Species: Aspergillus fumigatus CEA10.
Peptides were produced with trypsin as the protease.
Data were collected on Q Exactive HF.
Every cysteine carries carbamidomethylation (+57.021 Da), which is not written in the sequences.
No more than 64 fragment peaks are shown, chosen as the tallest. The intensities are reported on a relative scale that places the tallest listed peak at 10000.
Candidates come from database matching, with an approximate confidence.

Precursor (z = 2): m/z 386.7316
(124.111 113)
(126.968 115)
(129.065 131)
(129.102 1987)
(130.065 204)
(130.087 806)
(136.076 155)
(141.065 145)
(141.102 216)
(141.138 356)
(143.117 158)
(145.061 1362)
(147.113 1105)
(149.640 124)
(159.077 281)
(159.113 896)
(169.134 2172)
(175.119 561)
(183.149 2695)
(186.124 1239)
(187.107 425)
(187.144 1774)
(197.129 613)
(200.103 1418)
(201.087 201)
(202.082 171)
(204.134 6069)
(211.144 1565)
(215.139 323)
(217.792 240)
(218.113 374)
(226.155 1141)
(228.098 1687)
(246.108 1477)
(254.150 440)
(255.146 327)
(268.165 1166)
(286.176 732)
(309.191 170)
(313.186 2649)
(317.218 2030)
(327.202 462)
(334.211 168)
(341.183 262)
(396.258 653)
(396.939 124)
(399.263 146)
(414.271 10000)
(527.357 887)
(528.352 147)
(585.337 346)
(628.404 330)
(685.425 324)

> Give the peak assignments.
129.10 → y1-H2O+
130.09 → y1-NH3+
141.07 → int(GT-H2O)
145.06 → b2+
147.11 → y1+
159.08 → int(GT)
183.15 → int(IP-CO)
186.12 → y2-H2O+
187.11 → y2-NH3+
187.14 → int(TI-CO)
197.13 → int(TI-H2O)
204.13 → y2+
211.14 → int(IP)
215.14 → int(TI)
218.11 → a3+
228.10 → b3-H2O+
246.11 → b3+
268.17 → int(PLG)
317.22 → y3+
334.21 → y7-H2O++
341.18 → b4-H2O+
396.26 → y4-H2O+
414.27 → y4+
527.36 → y5+
628.40 → y6+
685.43 → y7+

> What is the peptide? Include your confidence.
SGTIPLGK
ID confidence: firm, 99%
Competing matches: -

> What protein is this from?
Uncharacterized protein (KXV57_006758, A0A229WMN9), residues 662 to 669.

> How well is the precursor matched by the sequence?
Theoretical m/z = 386.7318, thus error = -0.5 ppm.

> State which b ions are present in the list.
b2 and b3.